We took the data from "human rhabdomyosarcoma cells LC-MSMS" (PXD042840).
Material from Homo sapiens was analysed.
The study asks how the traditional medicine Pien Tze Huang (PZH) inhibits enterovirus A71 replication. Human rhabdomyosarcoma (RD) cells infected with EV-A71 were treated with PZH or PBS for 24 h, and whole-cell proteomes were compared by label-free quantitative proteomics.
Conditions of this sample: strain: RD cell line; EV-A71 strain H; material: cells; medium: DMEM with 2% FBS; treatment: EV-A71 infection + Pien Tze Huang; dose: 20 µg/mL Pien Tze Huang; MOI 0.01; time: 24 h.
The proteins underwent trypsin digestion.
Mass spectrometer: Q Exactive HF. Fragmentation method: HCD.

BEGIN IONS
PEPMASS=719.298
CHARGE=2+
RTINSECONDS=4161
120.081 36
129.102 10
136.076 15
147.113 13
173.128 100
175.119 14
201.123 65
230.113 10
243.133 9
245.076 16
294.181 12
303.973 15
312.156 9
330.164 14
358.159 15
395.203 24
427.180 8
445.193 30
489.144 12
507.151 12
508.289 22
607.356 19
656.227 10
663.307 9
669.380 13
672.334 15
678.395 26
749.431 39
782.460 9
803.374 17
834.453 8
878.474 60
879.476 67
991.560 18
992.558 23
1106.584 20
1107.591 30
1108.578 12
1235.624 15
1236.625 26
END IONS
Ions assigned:
* 120.08 = immonium F
* 129.10 = y1-H2O
* 136.08 = immonium Y
* 147.11 = y1
* 294.18 = y2
* 489.14 = b4-H2O
* 507.15 = b4
* 672.33 = y5
* 803.37 = y6
Interpretation: C[Pyro-carbamidomethyl]DFTQMSQYFK, probability 35%; anything else, probability 65%
Neutral mass: 1436.581 Da